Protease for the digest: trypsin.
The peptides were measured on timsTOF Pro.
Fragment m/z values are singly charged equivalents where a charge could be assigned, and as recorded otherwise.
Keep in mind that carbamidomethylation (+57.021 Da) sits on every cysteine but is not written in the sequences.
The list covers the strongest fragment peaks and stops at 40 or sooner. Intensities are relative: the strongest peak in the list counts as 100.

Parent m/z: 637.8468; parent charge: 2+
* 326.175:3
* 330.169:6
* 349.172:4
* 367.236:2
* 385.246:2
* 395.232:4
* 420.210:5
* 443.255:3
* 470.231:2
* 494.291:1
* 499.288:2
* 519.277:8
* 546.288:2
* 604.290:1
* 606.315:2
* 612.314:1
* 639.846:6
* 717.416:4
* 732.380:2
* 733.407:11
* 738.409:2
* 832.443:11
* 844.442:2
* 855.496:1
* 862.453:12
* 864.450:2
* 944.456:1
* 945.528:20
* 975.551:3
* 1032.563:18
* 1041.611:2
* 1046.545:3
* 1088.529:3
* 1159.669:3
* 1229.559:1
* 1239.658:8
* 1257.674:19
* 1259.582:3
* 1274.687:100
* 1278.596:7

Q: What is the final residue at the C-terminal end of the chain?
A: K, lysine.

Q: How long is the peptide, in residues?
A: A total of 11 residues.

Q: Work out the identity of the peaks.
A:
349.17,y3+ +DSK
420.21,y4+ +A
519.28,y5+ +V
733.41,y6+ +K[hydroxyisobutyryl]
862.45,y7+ +E
975.55,y8+ +L
1032.56,y9+ +G
855.50,b7+
844.44,y7-H2O+
395.23,b4-H2O+
738.41,b6-H2O+
1274.69,precursor+
385.25,K[hydroxyisobutyryl]VA internal

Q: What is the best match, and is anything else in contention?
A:
1. ELGLEK[hydroxyisobutyryl]VADSK (0.90)

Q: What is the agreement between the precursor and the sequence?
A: The mass error is +2.0 ppm, as the calculated m/z is 637.8455.

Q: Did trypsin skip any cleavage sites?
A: Zero.